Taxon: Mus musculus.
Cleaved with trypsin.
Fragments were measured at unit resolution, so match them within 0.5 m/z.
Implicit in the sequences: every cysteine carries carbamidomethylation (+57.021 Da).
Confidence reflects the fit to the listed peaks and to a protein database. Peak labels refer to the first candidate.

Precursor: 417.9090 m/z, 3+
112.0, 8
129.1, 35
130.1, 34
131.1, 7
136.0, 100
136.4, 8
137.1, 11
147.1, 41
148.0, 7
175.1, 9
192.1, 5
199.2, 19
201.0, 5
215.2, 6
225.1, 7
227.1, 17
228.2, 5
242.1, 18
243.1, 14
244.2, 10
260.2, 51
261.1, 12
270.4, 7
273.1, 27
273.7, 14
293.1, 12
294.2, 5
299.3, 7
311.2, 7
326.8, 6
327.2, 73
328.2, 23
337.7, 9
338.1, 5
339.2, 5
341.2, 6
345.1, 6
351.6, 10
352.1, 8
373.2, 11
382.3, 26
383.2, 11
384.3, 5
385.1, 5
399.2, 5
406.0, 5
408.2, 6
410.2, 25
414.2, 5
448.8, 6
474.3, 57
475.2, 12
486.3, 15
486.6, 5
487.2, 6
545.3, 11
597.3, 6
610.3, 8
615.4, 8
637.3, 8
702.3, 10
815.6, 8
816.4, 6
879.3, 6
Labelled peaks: y1 +K 147.1, y2 +L 260.2, y3 +L 373.2, y4 +L 486.3, y5 +E 615.4, b3 +RLG 327.2, b4 +M(+15.99) 474.3, b5 +Y 637.3, b7 +EL 879.3, y5-H2O 597.3, a1 or y1-H2O 129.1, a2 or y2-H2O 242.1, imm(Y) 136.0, b4 isotope 475.2
Candidate: RLGM(+15.99)YELLLK (prob. 99%)
Mods: oxidation on M4 | Formula: C57H98N14O15S | Precursor mass error: -0.4 ppm | Intensity explained: 47% | Bonds covered: 7 of 9 | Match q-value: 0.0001 | Neutral mass: 1250.705 Da | Residues whose order the peaks leave open: R1-G3